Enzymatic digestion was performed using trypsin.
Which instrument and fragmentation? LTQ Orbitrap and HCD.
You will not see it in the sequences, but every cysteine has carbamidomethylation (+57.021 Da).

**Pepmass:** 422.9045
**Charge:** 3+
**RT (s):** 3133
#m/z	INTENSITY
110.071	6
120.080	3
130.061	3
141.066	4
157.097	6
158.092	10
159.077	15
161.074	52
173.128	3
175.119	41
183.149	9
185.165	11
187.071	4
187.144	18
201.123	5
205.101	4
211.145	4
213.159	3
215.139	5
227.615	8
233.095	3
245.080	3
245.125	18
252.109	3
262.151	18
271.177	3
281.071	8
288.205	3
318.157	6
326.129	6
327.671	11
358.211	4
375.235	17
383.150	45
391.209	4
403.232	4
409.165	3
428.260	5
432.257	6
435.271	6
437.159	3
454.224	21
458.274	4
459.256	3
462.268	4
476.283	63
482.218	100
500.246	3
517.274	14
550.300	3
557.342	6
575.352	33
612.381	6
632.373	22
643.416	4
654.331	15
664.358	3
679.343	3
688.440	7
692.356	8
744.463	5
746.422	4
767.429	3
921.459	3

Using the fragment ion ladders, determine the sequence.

The precursor has m/z 422.9045 and charge 3+, which gives a neutral mass of 1265.692 Da.

y series, C-terminal residue first, counted from water plus a proton (19.018):
y1 175.119: +156.101 = R
y2 262.151: +87.032 = S
y3 375.235: +113.084 = L/I
y4 476.283: +101.048 = T
y5 575.352: +99.069 = V
y6 688.440: +113.088 = L/I
Difference between MH+ and the last y ion: 578.26 = an open gap

We read the b series from the N-terminus, starting from a proton (1.007):
b ion 326.129: +325.122 = an open gap
b ion 383.150: +57.021 = G
b ion 482.218: +99.068 = V
b ion 692.356: +210.138 = a gap, perhaps L/I + P

The complement of y 688.440 lies 97.05 from b 482.218: P

What the steps support is (325.122 Da)GVPLVTLSR; they leave the rest open. Mass does not tell L from I, so L stands for either.

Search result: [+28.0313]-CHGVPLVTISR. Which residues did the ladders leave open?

- [+28.0313]-C[+57.0215]H: calculated 325.121, observed 325.122
Its calculated mass is 1265.691 Da, and the precursor gives 1265.692.

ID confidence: fairly confident, 90%
Matched peaks: 110.071 [H immonium], 157.097 [int. GV], 158.092 [y1-NH3], 161.074 [a1], 173.128 [int. VT-CO], 175.119 [y1], 183.149 [int. PL-CO], 185.165 [int. LV-CO], 187.144 [int. TI-CO], 201.123 [int. VT], 211.145 [int. PL], 213.159 [int. LV], 215.139 [int. TI], 245.125 [y2-NH3], 262.151 [y2], 326.129 [b2], 358.211 [y3-NH3], 375.235 [y3], 383.150 [b3], 391.209 [int. HGVP], 454.224 [a4], 458.274 [y4-H2O], 459.256 [y4-NH3], 476.283 [y4], 482.218 [b4], 557.342 [y5-H2O], 575.352 [y5], 664.358 [a6], 688.440 [y6], 692.356 [b6]